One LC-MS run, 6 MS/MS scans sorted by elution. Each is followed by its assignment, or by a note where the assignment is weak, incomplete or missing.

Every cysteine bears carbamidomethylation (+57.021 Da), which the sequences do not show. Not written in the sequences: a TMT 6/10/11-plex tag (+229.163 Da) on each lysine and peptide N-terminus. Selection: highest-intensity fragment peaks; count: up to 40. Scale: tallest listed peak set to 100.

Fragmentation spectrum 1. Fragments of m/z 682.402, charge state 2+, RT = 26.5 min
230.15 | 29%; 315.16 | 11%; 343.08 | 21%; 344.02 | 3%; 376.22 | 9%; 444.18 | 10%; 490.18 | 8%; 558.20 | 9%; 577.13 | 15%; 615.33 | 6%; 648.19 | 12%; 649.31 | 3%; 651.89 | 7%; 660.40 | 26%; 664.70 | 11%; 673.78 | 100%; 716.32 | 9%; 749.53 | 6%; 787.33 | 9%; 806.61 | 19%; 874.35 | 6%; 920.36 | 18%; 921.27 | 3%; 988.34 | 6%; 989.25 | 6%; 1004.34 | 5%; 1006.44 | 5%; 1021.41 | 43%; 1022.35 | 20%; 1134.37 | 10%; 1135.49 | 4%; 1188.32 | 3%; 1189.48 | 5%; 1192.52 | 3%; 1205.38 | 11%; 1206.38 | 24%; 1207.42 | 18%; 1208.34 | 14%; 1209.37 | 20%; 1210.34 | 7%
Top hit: ITNGTASNK
Confidence: secure, 99%
Other candidates: nothing close
Intensity explained: 40%
Protein's organism: Mus musculus
Precursor neutral mass: 1362.789 Da
Assigned peaks:
  315.16 a(1)
  343.08 b(1)
  376.22 y(1)
  444.18 b(2)
  490.18 y(2)
  558.20 b(3)
  577.13 y(3)
  615.33 b(4)
  648.19 y(4)
  649.31 y(4) isotope
  716.32 b(5)
  787.33 b(6)
  874.35 b(7)
  920.36 y(7)
  921.27 y(7) isotope
  988.34 b(8)
  1004.34 y(8)-NH3
  1021.41 y(8)
  1022.35 y(8) isotope

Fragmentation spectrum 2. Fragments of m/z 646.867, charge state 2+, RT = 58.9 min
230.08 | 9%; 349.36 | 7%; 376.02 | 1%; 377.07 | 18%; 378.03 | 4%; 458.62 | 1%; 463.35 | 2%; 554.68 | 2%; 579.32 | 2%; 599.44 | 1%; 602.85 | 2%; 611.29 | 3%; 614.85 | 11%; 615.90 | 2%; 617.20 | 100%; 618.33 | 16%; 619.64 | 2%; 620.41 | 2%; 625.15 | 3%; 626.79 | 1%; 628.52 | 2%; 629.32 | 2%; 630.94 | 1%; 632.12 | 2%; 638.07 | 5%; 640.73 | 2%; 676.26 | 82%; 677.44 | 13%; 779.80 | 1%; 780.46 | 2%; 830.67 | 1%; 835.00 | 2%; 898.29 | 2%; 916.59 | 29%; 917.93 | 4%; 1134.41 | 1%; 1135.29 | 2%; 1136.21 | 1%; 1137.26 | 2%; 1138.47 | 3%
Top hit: FPSDPGSK
Confidence: probable, 90%
Other candidates: nothing close
Intensity explained: 79%
Protein's organism: Mus musculus
Precursor neutral mass: 1291.719 Da
Assigned peaks:
  349.36 a(1)
  377.07 b(1)
  378.03 b(1) isotope
  463.35 y(2)
  617.20 y(4)
  618.33 y(4) isotope
  638.07 p-H2O 2+
  676.26 b(4)
  677.44 b(4) isotope
  916.59 y(7)

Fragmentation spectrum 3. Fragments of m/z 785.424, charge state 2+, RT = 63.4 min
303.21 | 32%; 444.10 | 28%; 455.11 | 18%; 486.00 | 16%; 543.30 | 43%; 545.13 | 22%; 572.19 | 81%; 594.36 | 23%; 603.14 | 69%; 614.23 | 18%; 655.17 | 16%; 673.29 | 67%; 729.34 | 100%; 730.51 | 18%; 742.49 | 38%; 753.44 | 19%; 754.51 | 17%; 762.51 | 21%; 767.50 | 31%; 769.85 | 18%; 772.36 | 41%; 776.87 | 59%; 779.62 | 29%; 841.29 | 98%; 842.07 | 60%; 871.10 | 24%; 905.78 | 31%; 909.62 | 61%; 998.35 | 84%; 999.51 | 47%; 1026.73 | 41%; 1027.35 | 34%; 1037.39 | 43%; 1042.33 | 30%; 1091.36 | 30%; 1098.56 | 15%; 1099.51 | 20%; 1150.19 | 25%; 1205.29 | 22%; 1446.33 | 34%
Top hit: TLQPGDGEASIPR
Confidence: probable, 90%
Other candidates: nothing close
Intensity explained: 40%
Protein's organism: Mus musculus
Precursor neutral mass: 1568.833 Da
Assigned peaks:
  303.21 a(1)
  444.10 b(2)
  455.11 y(4)-NH3
  543.30 y(5)
  572.19 b(3)
  655.17 y(6)-NH3
  729.34 y(7)
  730.51 y(7) isotope
  841.29 b(6)
  998.35 y(10)
  999.51 y(10) isotope
  1027.35 b(8)
  1098.56 b(9)

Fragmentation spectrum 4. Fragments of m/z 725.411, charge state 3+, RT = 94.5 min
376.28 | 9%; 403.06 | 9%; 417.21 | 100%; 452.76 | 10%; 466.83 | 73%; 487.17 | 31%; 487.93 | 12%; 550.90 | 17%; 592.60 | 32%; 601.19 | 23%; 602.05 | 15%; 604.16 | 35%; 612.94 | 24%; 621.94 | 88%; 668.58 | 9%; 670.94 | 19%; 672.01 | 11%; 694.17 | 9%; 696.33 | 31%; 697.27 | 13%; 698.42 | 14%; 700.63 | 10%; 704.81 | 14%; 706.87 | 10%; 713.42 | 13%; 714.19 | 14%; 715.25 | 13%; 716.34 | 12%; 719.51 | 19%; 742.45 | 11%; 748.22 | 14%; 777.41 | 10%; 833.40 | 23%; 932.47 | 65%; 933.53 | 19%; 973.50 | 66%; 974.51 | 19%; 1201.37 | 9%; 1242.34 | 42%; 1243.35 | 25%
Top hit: GPGVGVHVPATPQGSPMK
Confidence: secure, 99%
Other candidates: nothing close
Intensity explained: 71%
Protein's organism: Mus musculus
Precursor neutral mass: 2173.211 Da
Assigned peaks:
  376.28 y(1)
  417.21 b(7) 2+
  466.83 b(8) 2+
  487.17 y(7) 2+
  550.90 b(10) 2+
  601.19 b(11) 2+
  604.16 y(3)
  612.94 y(10)-H2O 2+
  621.94 y(10) 2+
  696.33 b(6)
  697.27 b(6) isotope
  704.81 b(13)-H2O 2+
  714.19 b(13) 2+
  719.51 p-H2O 3+
  742.45 b(14) 2+
  748.22 y(5)
  833.40 b(7)
  932.47 b(8)
  933.53 b(8) isotope
  973.50 y(7)
  974.51 y(7) isotope

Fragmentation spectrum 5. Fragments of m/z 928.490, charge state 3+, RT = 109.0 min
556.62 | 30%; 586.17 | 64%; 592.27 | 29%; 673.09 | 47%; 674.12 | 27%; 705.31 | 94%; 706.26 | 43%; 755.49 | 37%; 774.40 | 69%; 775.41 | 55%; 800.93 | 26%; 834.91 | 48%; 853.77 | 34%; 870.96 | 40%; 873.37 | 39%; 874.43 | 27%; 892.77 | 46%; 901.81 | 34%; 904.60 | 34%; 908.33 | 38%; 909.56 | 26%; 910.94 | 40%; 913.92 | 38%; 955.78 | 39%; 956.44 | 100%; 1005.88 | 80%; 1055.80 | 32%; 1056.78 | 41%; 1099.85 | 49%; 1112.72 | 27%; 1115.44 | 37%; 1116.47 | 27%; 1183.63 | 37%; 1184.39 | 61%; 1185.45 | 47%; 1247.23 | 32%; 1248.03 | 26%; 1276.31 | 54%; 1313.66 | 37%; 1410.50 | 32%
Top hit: LSRPGMALGAPEVCNQVTSPQSVR
Confidence: probable, 90%
Other candidates: nothing close
Intensity explained: 48%
Protein's organism: Mus musculus
Precursor neutral mass: 2782.448 Da
Assigned peaks:
  556.62 b(9) 2+
  586.17 y(5) or b(3)
  592.27 b(10) 2+
  673.09 y(6)
  674.12 y(6) isotope
  705.31 b(12) 2+
  774.40 y(7)
  800.93 y(14) 2+
  834.91 b(14) 2+
  873.37 y(8)
  874.43 y(8) isotope
  955.78 b(16) 2+
  1005.88 b(17) 2+
  1055.80 b(18) 2+
  1099.85 y(21) 2+ or b(19) 2+
  1112.72 b(9)
  1115.44 y(10)
  1116.47 y(10) isotope
  1183.63 b(10)

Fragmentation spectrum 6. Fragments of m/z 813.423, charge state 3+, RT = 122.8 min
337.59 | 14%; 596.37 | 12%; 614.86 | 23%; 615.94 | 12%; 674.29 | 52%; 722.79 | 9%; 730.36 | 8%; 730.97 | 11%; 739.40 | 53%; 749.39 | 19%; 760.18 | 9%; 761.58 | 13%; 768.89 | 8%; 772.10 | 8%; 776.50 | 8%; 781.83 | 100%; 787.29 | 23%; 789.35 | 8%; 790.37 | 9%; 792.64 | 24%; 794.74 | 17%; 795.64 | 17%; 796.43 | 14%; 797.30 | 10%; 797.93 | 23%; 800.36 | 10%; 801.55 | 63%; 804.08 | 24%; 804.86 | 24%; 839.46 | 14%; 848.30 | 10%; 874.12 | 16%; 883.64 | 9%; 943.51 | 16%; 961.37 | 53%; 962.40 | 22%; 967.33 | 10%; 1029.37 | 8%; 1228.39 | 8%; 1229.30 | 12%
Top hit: TVMSLSLPSDGTGDSSPGSGK
Confidence: uncertain, 60%
Other candidates: anything else [uncertain, 40%]
Precursor neutral mass: 2437.247 Da
Assigned peaks:
  674.29 y(5)
  739.40 y(14) 2+
  761.58 y(6) or b(5)
  839.46 y(16) 2+ or b(15) 2+
  848.30 y(7) or b(6)
  874.12 b(16)-H2O 2+
  943.51 b(7)-H2O
  961.37 b(7)
  962.40 b(7) isotope

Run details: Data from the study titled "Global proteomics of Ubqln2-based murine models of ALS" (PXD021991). The study's record names Homo sapiens and Mus musculus. Sample conditions: material: hippocampus; tmt channels: Ubqln2 knockout and wild type littermates mixed; method: TMT10-plex SPS-MS3, Orbitrap Fusion; fraction: 10. Digestion enzyme: trypsin. The spectra were recorded with CID fragmentation. Expect fragment mass errors of up to 0.5 m/z.